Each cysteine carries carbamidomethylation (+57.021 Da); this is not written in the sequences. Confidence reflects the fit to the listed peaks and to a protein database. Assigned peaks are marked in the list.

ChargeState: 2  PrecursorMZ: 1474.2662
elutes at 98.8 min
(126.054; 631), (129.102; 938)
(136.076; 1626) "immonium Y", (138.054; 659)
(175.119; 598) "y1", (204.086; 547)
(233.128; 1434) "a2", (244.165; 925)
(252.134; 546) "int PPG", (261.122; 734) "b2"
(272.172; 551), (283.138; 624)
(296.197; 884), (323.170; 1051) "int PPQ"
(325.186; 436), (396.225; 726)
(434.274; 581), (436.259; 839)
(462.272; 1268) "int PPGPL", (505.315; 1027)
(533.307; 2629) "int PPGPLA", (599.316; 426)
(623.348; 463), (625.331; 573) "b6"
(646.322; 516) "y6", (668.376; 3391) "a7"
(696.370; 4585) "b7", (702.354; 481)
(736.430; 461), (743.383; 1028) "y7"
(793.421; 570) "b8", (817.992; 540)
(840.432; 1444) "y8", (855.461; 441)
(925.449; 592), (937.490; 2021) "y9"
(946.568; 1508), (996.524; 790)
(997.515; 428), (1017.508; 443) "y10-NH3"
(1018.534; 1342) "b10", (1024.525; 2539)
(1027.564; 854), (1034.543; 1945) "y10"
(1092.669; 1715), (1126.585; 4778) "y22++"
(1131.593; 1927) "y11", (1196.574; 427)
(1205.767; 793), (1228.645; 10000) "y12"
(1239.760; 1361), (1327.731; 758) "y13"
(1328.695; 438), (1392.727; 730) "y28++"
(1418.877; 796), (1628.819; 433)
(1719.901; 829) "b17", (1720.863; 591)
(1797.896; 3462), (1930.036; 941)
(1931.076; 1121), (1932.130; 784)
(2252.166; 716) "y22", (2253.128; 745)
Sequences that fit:
  YPPGPLAPPQPFGPGFVPPPPPPPYGPGR [very strong, 99%]
Modified residues: none | Chemical formula: C146H203N33O33 | Intensity explained: 59% | Cleavages seen: 15 of 28 | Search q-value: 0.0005 | Taxon: Homo sapiens | Precursor neutral mass: 2946.518 Da

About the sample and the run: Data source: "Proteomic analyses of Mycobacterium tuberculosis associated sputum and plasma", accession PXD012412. Organisms in this study: Mycobacterium tuberculosis and Homo sapiens. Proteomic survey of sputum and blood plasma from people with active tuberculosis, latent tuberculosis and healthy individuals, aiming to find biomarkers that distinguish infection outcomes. Sample details: extract: FASP tryptic digest. Digestion: trypsin. Data were collected with HCD fragmentation on Q Exactive.